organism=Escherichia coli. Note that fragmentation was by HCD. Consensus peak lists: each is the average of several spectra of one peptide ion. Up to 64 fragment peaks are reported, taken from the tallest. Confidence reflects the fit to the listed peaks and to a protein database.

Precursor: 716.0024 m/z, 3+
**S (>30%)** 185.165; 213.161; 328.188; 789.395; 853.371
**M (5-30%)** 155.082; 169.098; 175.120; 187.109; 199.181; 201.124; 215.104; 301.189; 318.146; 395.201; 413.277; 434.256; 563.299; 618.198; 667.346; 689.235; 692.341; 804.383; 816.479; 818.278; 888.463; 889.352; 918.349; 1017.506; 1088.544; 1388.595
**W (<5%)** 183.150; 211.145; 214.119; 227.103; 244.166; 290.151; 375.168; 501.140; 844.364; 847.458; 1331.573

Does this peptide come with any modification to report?
Yes. What should be reported: phosphorylation on Y9.

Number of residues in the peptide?
Number of residues: 18.

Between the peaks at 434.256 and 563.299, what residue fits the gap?
The residue mass of glutamate (E) is 129.043, which matches the gap of 129.043.

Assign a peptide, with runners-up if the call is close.
LVDLPGYGY[+79.9663]AEVPEEMKR
ID confidence: very likely
Close rivals: LVDLPGY[+79.9663]GYAEVPEEMKR, long shot
The site of the modification is ambiguous.

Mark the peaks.
int. PG at 155.082, y1 at 175.120, int. LP-CO at 183.150, a2 at 185.165, int. VD-CO at 187.109, int. LP at 211.145, b2 at 213.161, int. VD at 215.104, int. PE at 227.103, int. PGY at 318.146, b3 at 328.188, int. PGYG at 375.168, y6++ at 395.201, y3 at 434.256, int. GY[+79.9663]AE at 501.140, y4 at 563.299, int. PGYGY[+79.9663] at 618.198, int. PGYGY[+79.9663]A at 689.235, y5 at 692.341, y6 at 789.395, y14-H2O++ at 844.364, y14++ at 853.371, y7 at 888.463, y8 at 1017.506, y9 at 1088.544, y10 at 1331.573, y11 at 1388.595

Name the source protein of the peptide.
Probable GTP-binding protein EngB (engB, P0A6P7), residues 76 to 93.

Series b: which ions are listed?
b2 and b3.

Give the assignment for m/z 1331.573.
The signal at m/z 1331.573 is annotated y10: the last 10 residues (YAEVPEEMKR), charge 1+.

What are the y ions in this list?
y1, y3, y4, y5, y6, y7, y8, y9, y10, y11 and y14.